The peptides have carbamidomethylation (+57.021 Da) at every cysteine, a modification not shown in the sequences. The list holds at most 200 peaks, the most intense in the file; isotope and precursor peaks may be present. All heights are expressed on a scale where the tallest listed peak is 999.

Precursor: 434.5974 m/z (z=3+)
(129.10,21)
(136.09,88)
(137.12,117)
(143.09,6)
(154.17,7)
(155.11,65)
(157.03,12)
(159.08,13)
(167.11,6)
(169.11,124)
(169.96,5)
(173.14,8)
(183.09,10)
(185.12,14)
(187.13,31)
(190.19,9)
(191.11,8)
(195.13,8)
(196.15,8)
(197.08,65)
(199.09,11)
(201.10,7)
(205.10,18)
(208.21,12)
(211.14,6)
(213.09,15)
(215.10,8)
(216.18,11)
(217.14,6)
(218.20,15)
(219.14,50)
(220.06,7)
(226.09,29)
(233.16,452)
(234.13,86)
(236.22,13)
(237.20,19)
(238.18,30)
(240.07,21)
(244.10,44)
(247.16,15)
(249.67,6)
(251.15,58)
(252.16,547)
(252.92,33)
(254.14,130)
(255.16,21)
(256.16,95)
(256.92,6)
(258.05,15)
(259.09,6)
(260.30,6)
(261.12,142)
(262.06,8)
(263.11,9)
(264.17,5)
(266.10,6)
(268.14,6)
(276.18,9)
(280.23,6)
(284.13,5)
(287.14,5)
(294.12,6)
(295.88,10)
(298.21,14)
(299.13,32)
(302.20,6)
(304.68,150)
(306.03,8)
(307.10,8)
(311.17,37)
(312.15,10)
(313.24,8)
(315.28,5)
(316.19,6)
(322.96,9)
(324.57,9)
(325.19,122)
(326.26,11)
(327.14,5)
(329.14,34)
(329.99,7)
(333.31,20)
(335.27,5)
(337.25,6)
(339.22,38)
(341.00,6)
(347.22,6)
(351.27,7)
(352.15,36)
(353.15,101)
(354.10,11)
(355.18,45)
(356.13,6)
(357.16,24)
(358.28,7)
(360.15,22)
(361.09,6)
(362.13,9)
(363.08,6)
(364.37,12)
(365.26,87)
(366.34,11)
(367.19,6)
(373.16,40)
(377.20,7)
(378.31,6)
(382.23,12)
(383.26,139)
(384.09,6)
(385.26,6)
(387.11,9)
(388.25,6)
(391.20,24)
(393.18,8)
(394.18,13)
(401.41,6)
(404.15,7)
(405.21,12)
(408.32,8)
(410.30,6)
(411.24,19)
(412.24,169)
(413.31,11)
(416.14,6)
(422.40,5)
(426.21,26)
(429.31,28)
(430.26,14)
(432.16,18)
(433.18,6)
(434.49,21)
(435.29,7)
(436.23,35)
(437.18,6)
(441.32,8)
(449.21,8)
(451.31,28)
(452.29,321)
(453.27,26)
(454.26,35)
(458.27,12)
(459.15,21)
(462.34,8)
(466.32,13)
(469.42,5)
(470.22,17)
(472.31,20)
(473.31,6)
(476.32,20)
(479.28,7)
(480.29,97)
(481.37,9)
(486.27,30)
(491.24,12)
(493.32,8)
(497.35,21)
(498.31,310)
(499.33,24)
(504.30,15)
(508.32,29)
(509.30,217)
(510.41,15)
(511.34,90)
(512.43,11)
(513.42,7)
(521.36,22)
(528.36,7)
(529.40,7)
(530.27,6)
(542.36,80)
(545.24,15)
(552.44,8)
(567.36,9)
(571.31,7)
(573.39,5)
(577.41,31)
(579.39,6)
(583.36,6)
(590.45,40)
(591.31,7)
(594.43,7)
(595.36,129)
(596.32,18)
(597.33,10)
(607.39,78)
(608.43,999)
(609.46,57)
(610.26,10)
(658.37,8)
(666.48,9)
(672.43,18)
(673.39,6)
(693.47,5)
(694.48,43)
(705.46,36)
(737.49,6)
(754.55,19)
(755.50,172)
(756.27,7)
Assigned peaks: 137.12 y1-18 | 155.11 y1 | 219.14 b2-17 | 238.18 y2-18 | 256.16 y2 | 304.68 y6^2 | 365.26 b3-18 | 366.34 b3-18 M+1 | 383.26 b3 | 384.09 b3 M+1 | 412.24 y4 | 413.31 y4 M+1 | 480.29 b4-18 | 481.37 b4-18 M+1 | 498.31 b4 | 499.33 b4 M+1 | 511.34 y5 | 512.43 y5 M+1 | 595.36 b5 | 596.32 b5 M+1 | 608.43 y6 | 609.46 y6 M+1 | 694.48 b6
Suggested sequence: K(+8)VFDPVPVGVTK(+8)
ID confidence: 99%
Could also be: -
PTMs: a heavy SILAC label on K1 and a heavy SILAC label on K12 | Chemical formula: C49[13C]12H100N10[15N]4O16 | Calculated mass: 1300.7726 Da | Precursor error: -1.7 ppm | Bond coverage: 8 of 11 | Species: Homo sapiens | Precursor neutral mass: 1300.770 Da

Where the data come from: Taxon: Homo sapiens. The sample: strain: HEK293 Flp-In T-REx; material: whole cell lysate; medium: SILAC DMEM high glucose with 10% dialyzed FBS; time: 72 h after siRNA transfection; silac mix: TRABD siRNA versus non-targeting siRNA. Peptides were generated by digestion with trypsin. Measured on Orbitrap Ascend (HCD). Expect fragment mass errors of up to 0.5 m/z.